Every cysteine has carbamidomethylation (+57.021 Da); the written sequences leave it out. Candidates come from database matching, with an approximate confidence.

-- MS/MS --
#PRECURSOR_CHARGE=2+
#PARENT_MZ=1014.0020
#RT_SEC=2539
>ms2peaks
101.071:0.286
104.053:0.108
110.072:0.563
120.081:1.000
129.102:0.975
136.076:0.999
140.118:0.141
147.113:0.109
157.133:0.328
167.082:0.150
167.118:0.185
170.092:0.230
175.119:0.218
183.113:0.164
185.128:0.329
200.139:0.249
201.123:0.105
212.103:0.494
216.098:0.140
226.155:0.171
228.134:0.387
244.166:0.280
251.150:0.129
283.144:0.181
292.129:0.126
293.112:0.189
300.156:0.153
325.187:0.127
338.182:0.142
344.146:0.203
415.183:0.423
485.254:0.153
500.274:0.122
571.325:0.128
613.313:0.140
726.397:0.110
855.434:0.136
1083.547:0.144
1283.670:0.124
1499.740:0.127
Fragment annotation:
101.071,Imm-Q
120.081,Imm-F
136.076,Imm-Y
157.133,a2
167.118,b2-H2O
175.119,y1
183.113,int(IS-H2O)
185.128,b2
201.123,int(IS)
300.156,b3
338.182,y2
344.146,int(LDD)
415.183,b4
485.254,y3
613.313,y4
726.397,y5
855.434,y6
1083.547,y7
1283.670,y9
1499.740,y11
Likeliest peptide: ALDDISESIK[Succinyl]ELQFYR
How sure: 99%
Other possibilities: none found
Modified residues: succinylation on K10
Theoretical neutral mass: 2025.9895 Da
Explained intensity: 52%
Backbone bonds with an ion: 12 of 15
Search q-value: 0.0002
Protein match: Oligoribonuclease, mitochondrial (Rexo2, Q9D8S4)
Protein positions: 196-211
Precursor neutral mass: 2025.989 Da
Order not fixed by the main ion series: A1-L2, S6-E7, S8-I9

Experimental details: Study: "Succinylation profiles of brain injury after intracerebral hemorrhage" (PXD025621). The sample material stems from Mus musculus. Experimental condition: strain: C57BL/6; material: brain tissue; treatment: sham (saline injection); time: 3 days after surgery; extract: succinyllysine-enriched peptides. Digested with trypsin. Instrument: Q Exactive HF; fragmentation: HCD.